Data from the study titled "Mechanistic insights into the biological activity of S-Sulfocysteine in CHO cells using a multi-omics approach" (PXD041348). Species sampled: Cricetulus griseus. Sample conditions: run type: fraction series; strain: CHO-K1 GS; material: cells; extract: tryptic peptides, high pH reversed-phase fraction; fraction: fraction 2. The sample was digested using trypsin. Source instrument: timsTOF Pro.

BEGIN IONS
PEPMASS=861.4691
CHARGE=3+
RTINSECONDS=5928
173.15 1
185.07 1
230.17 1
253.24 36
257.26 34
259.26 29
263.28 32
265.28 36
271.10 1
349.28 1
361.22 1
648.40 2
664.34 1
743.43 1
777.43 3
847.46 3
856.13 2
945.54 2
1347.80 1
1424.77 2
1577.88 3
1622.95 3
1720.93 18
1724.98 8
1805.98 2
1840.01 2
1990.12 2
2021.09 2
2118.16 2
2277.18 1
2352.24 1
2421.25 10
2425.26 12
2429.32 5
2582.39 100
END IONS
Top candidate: (+304.21)-C(+57.02)QAILDETK(+304.21)GDYEK(+304.21)
Est. probability: 90%
PTMs: a TMTpro tag on the N-terminus, carbamidomethylation on C1, a TMTpro tag on K9 and a TMTpro tag on K14; Chemical formula: C94[13C]21H187N21[15N]6O36S; Calculated monoisotopic mass: 2581.3879 Da; Precursor error: -1.0 ppm; Cleavages seen: 8 of 13; Protein: Annexin (Anxa1, G3I5L3); Residues: 324-337; Taxon: Cricetulus griseus; Neutral mass: 2581.385 Da; Termini: one end was not made by the enzyme; Residues whose order the peaks leave open: L5-D6, E7-T8, K9-G10, Y12-K14
Assignments:
664.34: b(3)
743.43: y(3)
777.43: b(4)
1347.80: y(6)
1577.88: y(8)
1724.98: b(10)
1805.98: y(10)
1840.01: b(11)
1990.12: y(12)
2118.16: y(13)